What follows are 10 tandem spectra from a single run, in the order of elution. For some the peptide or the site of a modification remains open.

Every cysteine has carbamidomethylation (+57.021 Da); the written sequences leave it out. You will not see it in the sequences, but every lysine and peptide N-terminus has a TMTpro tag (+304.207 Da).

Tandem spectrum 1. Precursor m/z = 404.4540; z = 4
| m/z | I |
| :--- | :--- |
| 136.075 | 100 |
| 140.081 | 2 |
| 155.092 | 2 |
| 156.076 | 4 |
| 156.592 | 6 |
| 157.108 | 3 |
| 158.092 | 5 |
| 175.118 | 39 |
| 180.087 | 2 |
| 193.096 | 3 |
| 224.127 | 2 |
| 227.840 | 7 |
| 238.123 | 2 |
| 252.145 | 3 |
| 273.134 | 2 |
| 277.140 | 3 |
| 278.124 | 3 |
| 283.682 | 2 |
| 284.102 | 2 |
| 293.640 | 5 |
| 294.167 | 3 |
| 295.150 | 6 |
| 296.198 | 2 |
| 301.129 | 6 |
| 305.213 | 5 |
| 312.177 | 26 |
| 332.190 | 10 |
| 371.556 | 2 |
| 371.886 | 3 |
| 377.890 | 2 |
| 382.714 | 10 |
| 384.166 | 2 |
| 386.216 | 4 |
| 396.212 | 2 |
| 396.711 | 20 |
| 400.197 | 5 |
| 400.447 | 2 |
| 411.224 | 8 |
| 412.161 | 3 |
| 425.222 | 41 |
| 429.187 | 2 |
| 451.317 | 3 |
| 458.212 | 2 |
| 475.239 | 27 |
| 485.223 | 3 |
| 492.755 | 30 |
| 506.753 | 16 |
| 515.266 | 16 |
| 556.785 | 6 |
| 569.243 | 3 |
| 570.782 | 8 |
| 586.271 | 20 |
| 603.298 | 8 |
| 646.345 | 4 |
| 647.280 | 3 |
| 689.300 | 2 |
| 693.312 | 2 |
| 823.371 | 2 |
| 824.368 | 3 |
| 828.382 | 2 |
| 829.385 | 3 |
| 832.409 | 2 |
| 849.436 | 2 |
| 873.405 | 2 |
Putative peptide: SRDEGYQYHR
Est. probability: 0.99
Alternatives: nothing close
Precursor error: -0.1 ppm
What each peak is:
136.075	imm Y
156.592	y2 2+
157.108	y1-H2O
158.092	y1-NH3
175.118	y1
238.123	y3 2+
273.134	internal YH-CO
293.640	y4-NH3 2+
294.167	y2-H2O
295.150	y2-NH3
301.129	internal YH
305.213	cleaved tag
312.177	y2
332.190	b3 2+
396.711	b4 2+
400.197	parent-NH3 4+
400.447	parent-NH3 4+ M+1
425.222	b5 2+
429.187	internal QYH
458.212	y3-NH3
475.239	y3
506.753	b6 2+
570.782	b7 2+
586.271	y4-NH3
603.298	y4
646.345	b3-NH3
832.409	b5-NH3
849.436	b5

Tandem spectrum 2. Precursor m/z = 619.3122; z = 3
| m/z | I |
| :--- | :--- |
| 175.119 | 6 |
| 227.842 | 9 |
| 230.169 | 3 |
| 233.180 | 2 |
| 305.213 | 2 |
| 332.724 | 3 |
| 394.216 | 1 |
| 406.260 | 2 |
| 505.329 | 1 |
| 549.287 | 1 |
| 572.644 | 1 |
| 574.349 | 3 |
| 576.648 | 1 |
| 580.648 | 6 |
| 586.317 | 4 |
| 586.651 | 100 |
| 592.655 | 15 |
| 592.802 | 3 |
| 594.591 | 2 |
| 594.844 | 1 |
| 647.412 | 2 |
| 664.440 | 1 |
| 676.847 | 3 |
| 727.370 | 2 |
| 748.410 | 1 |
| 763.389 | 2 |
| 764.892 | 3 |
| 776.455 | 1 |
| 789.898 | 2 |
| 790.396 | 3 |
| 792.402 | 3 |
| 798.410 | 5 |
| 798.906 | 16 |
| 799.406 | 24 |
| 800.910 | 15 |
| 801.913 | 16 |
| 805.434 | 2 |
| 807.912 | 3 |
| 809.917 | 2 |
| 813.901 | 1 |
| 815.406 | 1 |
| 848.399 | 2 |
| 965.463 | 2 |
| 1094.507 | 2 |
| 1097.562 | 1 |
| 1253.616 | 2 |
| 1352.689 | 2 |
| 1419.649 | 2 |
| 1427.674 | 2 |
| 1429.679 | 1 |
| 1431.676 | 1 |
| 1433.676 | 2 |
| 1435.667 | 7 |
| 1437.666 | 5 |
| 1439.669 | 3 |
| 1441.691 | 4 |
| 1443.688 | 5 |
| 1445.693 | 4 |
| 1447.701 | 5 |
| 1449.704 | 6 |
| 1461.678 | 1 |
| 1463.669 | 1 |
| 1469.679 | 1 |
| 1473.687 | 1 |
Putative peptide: TVS[+79.9663]SSGCEGKR
Est. probability: 0.90
Alternatives: TVSS[+79.9663]SGCEGKR - 0.10
Precursor error: -0.5 ppm
What each peak is under the best match:
175.119	y1
305.213	cleaved tag
332.724	y3 2+
406.260	b1
505.329	b2
549.287	y7 2+
574.349	b3-H3PO4
586.651	parent-H3PO4 3+
592.802	y8 2+
647.412	y3-NH3
664.440	y3
676.847	y10-H3PO4 2+
748.410	b5-H3PO4
776.455	y4-NH3
805.434	b6-H3PO4
965.463	b7-H3PO4
1094.507	b8-H3PO4
1097.562	y7
1253.616	y9-H3PO4
1352.689	y10-H3PO4

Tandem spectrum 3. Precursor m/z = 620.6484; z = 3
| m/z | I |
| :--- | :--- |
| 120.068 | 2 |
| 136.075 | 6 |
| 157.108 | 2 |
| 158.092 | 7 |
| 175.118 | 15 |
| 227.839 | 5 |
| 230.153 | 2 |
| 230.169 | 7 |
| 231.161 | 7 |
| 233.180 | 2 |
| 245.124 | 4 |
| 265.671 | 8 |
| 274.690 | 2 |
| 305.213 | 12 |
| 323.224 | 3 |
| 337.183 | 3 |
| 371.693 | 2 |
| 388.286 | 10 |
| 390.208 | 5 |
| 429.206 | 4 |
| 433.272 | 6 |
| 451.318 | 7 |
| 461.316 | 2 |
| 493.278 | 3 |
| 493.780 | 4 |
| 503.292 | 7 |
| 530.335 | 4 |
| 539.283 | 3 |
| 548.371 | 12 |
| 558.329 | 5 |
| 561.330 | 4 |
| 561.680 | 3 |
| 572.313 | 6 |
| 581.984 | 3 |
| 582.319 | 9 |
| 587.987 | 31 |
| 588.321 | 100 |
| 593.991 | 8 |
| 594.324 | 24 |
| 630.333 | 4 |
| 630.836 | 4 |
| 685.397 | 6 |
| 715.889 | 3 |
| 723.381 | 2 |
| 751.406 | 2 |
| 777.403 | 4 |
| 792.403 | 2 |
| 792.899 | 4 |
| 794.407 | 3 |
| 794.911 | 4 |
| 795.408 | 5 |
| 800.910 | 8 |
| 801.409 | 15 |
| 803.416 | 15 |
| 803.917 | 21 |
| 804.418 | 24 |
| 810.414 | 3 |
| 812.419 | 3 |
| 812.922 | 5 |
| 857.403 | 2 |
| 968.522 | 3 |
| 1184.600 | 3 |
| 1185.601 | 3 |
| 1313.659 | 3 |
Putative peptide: QQSESGRLS[+79.9663]LGASR
Est. probability: 0.99
Alternatives: nothing close
Precursor error: +0.6 ppm
What each peak is:
157.108	y1-H2O
158.092	y1-NH3
175.118	y1
245.124	y2-NH3
305.213	cleaved tag
390.208	y4
433.272	b1
493.278	y10-H3PO4 2+
493.780	y10-H3PO4 2+ M+1
503.292	y5
539.283	b7 2+
561.330	b2
572.313	y6-H3PO4
587.987	parent-H3PO4 3+
630.333	b9-H3PO4 2+
630.836	b9-H3PO4 2+ M+1
685.397	y7-H3PO4
777.403	b4

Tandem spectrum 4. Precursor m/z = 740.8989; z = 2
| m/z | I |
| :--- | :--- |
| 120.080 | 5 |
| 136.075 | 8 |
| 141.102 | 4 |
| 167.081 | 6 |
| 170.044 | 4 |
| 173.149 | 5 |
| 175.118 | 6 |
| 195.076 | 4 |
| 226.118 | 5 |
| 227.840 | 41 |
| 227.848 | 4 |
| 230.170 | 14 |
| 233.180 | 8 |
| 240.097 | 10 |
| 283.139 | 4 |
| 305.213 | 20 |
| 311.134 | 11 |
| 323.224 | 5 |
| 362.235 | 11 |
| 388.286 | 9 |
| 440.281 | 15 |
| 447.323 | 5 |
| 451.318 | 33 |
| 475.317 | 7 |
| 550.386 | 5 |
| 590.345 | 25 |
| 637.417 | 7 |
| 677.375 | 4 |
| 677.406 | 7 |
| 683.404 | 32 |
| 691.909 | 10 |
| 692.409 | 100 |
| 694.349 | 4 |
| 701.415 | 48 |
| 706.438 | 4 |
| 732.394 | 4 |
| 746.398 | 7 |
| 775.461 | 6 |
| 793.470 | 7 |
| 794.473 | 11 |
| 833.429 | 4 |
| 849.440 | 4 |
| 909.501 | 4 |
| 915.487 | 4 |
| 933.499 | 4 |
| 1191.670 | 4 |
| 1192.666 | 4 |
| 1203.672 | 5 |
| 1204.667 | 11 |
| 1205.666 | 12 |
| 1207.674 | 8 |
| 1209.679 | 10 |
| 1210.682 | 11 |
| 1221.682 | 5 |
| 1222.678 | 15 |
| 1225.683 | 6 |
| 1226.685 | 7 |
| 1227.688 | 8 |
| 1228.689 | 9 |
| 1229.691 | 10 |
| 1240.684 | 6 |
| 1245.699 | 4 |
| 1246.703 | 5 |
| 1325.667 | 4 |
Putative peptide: GIDSS[+79.9663]SVK
Est. probability: 0.95
Alternatives: nothing close
Precursor error: +0.1 ppm
What each peak is:
305.213	cleaved tag
362.235	b1
447.323	a2
451.318	y1
475.317	b2
550.386	y2
590.345	b3
637.417	y3
677.375	b4
691.909	parent-H3PO4 2+
706.438	y4-H3PO4
746.398	b5-H3PO4
793.470	y5-H3PO4
833.429	b6-H3PO4

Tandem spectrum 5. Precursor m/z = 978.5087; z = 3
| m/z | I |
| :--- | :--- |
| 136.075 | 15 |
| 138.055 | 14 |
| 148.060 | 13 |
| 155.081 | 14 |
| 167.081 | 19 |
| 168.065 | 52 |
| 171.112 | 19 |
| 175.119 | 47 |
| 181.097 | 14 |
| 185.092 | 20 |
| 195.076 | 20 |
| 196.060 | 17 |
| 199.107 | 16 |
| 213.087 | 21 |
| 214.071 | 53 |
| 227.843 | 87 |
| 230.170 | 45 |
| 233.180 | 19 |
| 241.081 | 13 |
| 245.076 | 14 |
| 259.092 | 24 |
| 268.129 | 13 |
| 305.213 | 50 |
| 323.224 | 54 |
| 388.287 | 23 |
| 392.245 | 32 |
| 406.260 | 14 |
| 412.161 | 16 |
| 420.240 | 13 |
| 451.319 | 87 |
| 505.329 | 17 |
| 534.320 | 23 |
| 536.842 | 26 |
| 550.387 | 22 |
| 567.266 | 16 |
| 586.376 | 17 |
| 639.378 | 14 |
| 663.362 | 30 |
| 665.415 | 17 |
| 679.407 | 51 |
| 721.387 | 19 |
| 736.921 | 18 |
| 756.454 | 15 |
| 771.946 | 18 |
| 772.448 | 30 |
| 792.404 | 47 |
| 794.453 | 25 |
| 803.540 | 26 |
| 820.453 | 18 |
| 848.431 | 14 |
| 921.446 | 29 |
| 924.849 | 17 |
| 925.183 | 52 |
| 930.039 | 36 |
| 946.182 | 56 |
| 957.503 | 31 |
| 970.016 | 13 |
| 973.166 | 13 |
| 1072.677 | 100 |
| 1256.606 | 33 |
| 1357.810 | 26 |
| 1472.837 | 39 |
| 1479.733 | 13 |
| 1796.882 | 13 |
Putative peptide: SLM[+15.9949]S[+79.9663]VSGAETVNGEVPATPVKR
Est. probability: 0.75
Alternatives: SLM[+15.9949]SVS[+79.9663]GAETVNGEVPATPVKR - 0.15
What each peak is under the best match:
175.119	y1
305.213	cleaved tag
392.245	b1
505.329	b2
536.842	y7 2+
586.376	y8 2+
679.407	y10 2+
721.387	b4-H3PO4
803.540	y4
820.453	b5-H3PO4
1072.677	y7
1357.810	y10

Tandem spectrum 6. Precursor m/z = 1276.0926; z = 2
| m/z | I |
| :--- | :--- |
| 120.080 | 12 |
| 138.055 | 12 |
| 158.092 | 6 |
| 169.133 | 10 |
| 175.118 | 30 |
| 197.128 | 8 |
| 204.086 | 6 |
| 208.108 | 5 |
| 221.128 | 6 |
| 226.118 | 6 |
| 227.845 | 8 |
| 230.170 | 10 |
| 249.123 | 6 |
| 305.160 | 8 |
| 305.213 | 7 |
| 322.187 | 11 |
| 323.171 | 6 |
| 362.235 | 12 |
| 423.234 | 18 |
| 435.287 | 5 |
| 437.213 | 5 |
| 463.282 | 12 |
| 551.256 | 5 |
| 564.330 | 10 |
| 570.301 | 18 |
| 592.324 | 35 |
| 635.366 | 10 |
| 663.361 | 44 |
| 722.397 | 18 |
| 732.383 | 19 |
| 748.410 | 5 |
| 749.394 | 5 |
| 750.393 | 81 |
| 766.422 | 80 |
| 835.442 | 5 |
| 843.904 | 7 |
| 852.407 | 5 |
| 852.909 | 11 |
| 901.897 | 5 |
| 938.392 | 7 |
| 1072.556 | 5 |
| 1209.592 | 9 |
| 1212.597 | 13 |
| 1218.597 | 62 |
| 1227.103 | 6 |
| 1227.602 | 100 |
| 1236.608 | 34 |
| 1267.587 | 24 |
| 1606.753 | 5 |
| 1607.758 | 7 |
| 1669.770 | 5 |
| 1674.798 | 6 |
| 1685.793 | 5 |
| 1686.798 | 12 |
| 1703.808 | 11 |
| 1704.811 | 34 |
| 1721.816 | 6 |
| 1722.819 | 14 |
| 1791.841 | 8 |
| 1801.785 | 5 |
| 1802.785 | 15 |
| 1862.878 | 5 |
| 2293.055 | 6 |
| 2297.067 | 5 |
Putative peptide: GTEASPPQNNSGSSS[+79.9663]PVFTFR
Est. probability: 0.95
Alternatives: nothing close
Precursor error: -0.2 ppm
What each peak is:
120.080	imm F
158.092	y1-NH3
169.133	internal PV-CO
175.118	y1
197.128	internal PV
221.128	internal FT-CO
226.118	internal PQ
249.123	internal FT
305.160	y2-NH3
305.213	cleaved tag
322.187	y2
323.171	internal PPQ
362.235	b1
423.234	y3
435.287	a2
437.213	internal PPQN
463.282	b2
551.256	internal PPQNN
564.330	a3
570.301	y4
592.324	b3
635.366	a4
663.361	b4
722.397	a5
732.383	b5-H2O
748.410	y6-H2O
749.394	y6-NH3
750.393	b5
766.422	y6
835.442	y7-H3PO4
852.407	y16-H3PO4 2+
1072.556	b8
1227.103	parent-H3PO4 2+
1267.587	parent-NH3 2+
1606.753	y15-H3PO4
1607.758	y15-H3PO4 M+1
1703.808	y16-H3PO4
1801.785	y16

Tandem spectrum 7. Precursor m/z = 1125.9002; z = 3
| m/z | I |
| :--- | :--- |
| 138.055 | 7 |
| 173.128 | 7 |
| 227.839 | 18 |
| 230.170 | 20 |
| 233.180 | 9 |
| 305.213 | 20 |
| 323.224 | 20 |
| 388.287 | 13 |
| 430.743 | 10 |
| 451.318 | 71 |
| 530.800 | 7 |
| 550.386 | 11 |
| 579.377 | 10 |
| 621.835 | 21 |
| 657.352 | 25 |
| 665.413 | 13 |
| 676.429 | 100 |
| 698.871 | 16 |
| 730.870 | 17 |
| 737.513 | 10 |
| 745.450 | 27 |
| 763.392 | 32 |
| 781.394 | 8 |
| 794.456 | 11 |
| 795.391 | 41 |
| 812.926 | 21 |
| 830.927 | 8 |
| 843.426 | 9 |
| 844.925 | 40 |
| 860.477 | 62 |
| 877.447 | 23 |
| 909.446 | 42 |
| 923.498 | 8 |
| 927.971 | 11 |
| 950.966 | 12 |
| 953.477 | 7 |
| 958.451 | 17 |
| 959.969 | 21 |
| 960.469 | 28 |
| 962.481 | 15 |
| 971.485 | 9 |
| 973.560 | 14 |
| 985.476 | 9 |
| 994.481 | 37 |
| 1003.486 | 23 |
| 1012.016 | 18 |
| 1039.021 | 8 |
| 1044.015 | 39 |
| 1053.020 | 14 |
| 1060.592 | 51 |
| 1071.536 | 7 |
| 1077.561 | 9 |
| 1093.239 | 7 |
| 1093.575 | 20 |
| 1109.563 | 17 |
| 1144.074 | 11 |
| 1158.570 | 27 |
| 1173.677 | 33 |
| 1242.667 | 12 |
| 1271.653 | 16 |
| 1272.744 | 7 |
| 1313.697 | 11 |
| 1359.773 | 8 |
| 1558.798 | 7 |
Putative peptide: KECSEAM[+15.9949]EVETSVISIDS[+79.9663]PQK
Est. probability: 0.99
Alternatives: nothing close
Precursor error: -0.6 ppm
What each peak is:
305.213	cleaved tag
430.743	y5-H3PO4 2+
451.318	y1
530.800	y7-H3PO4 2+
579.377	y2
621.835	b5 2+
657.352	b6 2+
676.429	y3
730.870	b7 2+
737.513	b1
745.450	y4-H3PO4
795.391	b8 2+
843.426	y4
844.925	b9 2+
860.477	y5-H3PO4
909.446	b10 2+
950.966	b11-H2O 2+
958.451	y5
959.969	b11 2+
960.469	b11 2+ M+1
973.560	y6-H3PO4
994.481	b12-H2O 2+
1003.486	b12 2+
1044.015	b13-H2O 2+
1053.020	b13 2+
1060.592	y7-H3PO4
1071.536	y6
1093.239	parent-H3PO4 3+
1093.575	parent-H3PO4 3+ M+1
1109.563	b14 2+
1144.074	b15-H2O 2+
1158.570	y7
1173.677	y8-H3PO4
1242.667	b5
1271.653	y8
1272.744	y9-H3PO4
1313.697	b6
1359.773	y10-H3PO4
1558.798	y11

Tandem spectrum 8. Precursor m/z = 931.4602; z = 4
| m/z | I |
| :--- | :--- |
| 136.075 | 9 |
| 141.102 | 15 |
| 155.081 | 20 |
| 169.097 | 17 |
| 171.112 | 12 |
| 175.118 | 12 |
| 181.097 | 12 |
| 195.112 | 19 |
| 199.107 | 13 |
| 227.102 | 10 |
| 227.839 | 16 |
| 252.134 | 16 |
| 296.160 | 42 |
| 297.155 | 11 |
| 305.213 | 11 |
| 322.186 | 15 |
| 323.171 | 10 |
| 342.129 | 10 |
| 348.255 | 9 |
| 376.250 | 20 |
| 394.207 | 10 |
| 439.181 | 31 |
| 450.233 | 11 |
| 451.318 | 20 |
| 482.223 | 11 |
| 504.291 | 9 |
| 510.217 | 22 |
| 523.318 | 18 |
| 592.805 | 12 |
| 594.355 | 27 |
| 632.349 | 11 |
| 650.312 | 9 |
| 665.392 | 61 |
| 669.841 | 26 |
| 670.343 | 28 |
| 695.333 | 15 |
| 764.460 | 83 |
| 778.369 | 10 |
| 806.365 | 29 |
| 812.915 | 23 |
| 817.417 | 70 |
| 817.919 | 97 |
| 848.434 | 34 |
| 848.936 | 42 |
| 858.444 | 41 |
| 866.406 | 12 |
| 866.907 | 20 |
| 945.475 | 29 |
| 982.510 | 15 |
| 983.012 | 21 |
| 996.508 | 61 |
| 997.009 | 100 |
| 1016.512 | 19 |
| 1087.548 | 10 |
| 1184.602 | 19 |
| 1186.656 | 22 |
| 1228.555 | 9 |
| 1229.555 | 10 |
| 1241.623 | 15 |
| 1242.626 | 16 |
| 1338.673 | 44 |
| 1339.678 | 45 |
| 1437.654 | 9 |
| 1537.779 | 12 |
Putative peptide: AFAAVPTSHPPEDAPAQPPTPGPAASPEQLS[+79.9663]FR
Est. probability: 0.99
Alternatives: nothing close
Precursor error: +0.4 ppm
What each peak is:
141.102	internal AP-CO
155.081	internal PG
169.097	internal AP
171.112	internal AV
175.118	y1
181.097	internal PT-H2O
195.112	internal PP
199.107	internal PT
227.102	internal PE
252.134	internal PGP
296.160	internal PPT
297.155	internal PAQ
305.213	cleaved tag
322.186	y2
323.171	internal QPP
342.129	internal PED
348.255	a1
376.250	b1
394.207	internal PAQP
439.181	internal PPED
450.233	internal PPTPG
504.291	y4-H3PO4
510.217	internal PPEDA
523.318	b2
592.805	y11-H3PO4 2+
594.355	b3
632.349	y5-H3PO4
665.392	b4
669.841	y13-H3PO4 2+
670.343	y13-H3PO4 2+ M+1
764.460	b5
812.915	b13 2+
817.417	y16-H3PO4 2+
817.919	y16-H3PO4 2+ M+1
848.434	b14 2+
848.936	b14 2+ M+1
858.444	y7-H3PO4
866.406	y16 2+
866.907	y16 2+ M+1
945.475	y8-H3PO4
996.508	b17 2+
997.009	b17 2+ M+1
1016.512	y9-H3PO4
1087.548	y10-H3PO4
1184.602	y11-H3PO4
1186.656	b9
1241.623	y12-H3PO4
1242.626	y12-H3PO4 M+1
1338.673	y13-H3PO4
1339.678	y13-H3PO4 M+1

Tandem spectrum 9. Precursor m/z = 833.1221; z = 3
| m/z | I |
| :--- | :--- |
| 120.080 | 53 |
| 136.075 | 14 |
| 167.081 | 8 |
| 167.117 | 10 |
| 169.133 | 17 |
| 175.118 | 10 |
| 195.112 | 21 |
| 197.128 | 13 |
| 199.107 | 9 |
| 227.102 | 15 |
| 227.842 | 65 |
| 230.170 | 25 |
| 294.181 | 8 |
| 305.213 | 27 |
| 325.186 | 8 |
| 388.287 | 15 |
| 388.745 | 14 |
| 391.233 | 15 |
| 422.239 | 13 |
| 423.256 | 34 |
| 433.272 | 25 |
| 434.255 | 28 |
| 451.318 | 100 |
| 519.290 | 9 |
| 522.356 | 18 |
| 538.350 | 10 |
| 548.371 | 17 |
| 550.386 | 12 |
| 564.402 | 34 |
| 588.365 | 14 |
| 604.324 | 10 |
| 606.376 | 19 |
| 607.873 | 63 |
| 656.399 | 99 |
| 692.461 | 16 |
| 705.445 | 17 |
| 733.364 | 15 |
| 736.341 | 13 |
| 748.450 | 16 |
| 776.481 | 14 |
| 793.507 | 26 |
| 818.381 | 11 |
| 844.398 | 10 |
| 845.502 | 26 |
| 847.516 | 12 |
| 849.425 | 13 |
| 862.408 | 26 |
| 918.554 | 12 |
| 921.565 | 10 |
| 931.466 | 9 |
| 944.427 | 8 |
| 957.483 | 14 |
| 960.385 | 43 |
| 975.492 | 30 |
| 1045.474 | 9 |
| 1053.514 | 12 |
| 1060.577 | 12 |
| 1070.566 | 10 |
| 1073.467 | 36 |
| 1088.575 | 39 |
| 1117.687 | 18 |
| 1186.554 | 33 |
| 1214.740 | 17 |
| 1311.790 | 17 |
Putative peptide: ETS[+79.9663]EELLPPPVQTQIK
Est. probability: 0.70
Alternatives: ET[+79.9663]SEELLPPPVQTQIK - 0.30
What each peak is under the best match:
167.117	internal PP-CO
169.133	internal PV-CO
195.112	internal PP
197.128	internal PV
294.181	internal PPV
305.213	cleaved tag
325.186	internal PVQ
388.745	y4-NH3 2+
391.233	internal PPPV
422.239	internal PPVQ
434.255	b1
451.318	y1
519.290	internal PPPVQ
564.402	y2
604.324	b3-H3PO4
607.873	y8 2+
656.399	y9 2+
692.461	y3
733.364	b4-H3PO4
776.481	y4-NH3
793.507	y4
862.408	b5-H3PO4
921.565	y5
960.385	b5
975.492	b6-H3PO4
1045.474	a6
1073.467	b6
1088.575	b7-H3PO4
1117.687	y7
1186.554	b7
1214.740	y8
1311.790	y9

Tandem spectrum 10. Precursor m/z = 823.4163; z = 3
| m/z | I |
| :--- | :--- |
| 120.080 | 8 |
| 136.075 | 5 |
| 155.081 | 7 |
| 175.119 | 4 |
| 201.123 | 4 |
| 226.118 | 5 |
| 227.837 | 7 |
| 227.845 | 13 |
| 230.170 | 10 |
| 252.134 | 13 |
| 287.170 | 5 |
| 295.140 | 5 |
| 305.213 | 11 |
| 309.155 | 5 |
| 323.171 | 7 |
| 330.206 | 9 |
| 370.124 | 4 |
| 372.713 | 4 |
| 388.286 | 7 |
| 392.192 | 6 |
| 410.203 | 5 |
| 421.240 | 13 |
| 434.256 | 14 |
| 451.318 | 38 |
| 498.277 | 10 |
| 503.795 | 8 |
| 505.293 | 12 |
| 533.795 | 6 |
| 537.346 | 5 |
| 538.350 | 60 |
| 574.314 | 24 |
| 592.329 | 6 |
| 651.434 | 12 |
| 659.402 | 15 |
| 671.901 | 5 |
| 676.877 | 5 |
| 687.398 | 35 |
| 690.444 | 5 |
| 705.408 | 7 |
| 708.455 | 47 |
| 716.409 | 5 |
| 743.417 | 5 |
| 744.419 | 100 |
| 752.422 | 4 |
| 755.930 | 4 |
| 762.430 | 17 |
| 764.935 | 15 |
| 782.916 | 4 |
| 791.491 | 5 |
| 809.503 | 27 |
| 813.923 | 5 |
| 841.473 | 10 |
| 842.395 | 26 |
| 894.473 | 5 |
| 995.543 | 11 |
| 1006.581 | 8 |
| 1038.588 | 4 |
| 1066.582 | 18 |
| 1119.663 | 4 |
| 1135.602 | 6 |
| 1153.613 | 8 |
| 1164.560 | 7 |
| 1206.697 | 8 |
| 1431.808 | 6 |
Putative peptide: EAS[+79.9663]LGPPGASLS[+79.9663]QTGLSK
Est. probability: 0.98
Alternatives: nothing close
Precursor error: +0.5 ppm
What each peak is:
155.081	internal GP
201.123	internal SL
226.118	internal PGA
252.134	internal GPP
305.213	cleaved tag
309.155	internal GPPG
323.171	internal PPGA
410.203	internal PPGAS
434.256	b1
451.318	y1
503.795	y7-H3PO4 2+
505.293	b2
538.350	y2
574.314	b3-H3PO4
651.434	y3
687.398	b4-H3PO4
690.444	y4-H2O
708.455	y4
716.409	y12-H3PO4 2+
744.419	b5-H3PO4
764.935	y13-H3PO4 2+
791.491	y5-H2O
809.503	y5
813.923	y13 2+
841.473	b6-H3PO4
842.395	b5
995.543	b8-H3PO4
1006.581	y7-H3PO4
1066.582	b9-H3PO4
1119.663	y8-H3PO4
1153.613	b10-H3PO4
1164.560	b9
1206.697	y9-H3PO4
1431.808	y12-H3PO4

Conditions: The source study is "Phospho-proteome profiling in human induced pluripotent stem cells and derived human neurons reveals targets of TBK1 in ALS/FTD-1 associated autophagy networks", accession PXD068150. Sampled organism(s): Homo sapiens. Digestion enzyme: trypsin. Fragmentation by HCD.